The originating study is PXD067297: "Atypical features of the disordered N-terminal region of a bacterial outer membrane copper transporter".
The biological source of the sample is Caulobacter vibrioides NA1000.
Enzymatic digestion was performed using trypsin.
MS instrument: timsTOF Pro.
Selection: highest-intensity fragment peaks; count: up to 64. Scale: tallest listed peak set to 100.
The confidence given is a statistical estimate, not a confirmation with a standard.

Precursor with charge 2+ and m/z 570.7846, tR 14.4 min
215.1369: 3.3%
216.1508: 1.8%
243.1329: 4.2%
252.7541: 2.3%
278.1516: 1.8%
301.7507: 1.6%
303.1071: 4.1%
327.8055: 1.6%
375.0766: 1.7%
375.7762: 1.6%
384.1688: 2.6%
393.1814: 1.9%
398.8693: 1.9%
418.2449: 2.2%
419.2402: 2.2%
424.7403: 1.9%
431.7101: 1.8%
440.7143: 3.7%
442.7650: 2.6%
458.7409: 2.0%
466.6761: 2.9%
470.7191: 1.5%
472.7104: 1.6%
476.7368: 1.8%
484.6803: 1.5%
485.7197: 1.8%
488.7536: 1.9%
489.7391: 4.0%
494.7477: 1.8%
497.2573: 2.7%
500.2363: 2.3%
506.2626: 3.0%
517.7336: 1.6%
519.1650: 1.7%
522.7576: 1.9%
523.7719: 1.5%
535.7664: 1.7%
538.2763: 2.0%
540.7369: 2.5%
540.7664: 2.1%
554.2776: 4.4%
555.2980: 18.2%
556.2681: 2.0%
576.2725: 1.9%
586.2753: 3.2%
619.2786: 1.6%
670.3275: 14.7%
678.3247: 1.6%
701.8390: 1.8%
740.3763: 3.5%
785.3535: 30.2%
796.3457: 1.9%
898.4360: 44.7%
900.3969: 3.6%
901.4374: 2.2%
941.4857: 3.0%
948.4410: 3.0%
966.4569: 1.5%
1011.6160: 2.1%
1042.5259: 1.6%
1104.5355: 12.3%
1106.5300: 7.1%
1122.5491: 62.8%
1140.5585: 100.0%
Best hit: EILDDHKDR - 99%
Modifications: none; Calculated monoisotopic mass: 1139.5571 Da; Intensity explained: 58%; Bond coverage: 7 of 8; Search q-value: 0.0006; Protein match: Pyruvate, phosphate dikinase (CCNA_01538, A0A0H3C7L8); Position in protein: 165-173; Taxon: Caulobacter vibrioides; Termini: one end was not made by the enzyme
Annotation: {"prec": 1140.5585, "y7": 898.4360, "y6": 785.3535, "y4": 555.2980, "y5": 670.3275, "b2": 243.1329, "y7-H2O²⁺": 440.7143, "a2": 215.1369, "b5": 586.2753, "y8²⁺": 506.2626, "b8-H2O": 948.4410, "y8-H2O²⁺": 497.2573, "y6-H2O²⁺": 384.1688, "y3": 418.2449, "y4-NH3": 538.2763, "y6²⁺": 393.1814, "y4²⁺": 278.1516, "b8": 966.4569}